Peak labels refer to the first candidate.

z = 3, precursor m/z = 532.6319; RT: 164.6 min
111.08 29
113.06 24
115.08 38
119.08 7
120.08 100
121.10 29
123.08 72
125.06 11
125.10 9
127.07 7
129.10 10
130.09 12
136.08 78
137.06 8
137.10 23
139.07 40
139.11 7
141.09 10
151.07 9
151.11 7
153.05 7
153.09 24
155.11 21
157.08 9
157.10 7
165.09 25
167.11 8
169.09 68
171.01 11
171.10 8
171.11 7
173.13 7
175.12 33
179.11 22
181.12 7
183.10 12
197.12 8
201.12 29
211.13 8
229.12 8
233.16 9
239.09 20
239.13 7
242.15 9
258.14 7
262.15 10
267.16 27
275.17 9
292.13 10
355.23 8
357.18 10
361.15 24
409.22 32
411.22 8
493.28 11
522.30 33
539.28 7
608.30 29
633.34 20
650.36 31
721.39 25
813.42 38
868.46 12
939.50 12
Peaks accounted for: y1 (175.12); y2 (262.15); y3 (409.22); y4 (522.30); y5 (650.36); y6 (813.42); b2 (242.15); b3 (357.18); y5-17 (633.34); b5-18 (539.28); imm. F (120.08); imm. Y (136.08)
Proposed peptide: IQDLSLLYQLFSR
Reliability: firm
Mods: none | Elemental formula: C74H118N18O21 | Error: +1.2 ppm | Bonds covered: 8 of 12 | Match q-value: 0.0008 | Source protein: Cullin-4B (Cul4b, A2A432) | Precursor neutral mass: 1594.874 Da

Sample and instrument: Sample from Mus musculus. Sample details: treatment: proximity labeling with Lamp1 bait. The peptides result from digestion with trypsin. Data were collected with HCD fragmentation on Q Exactive.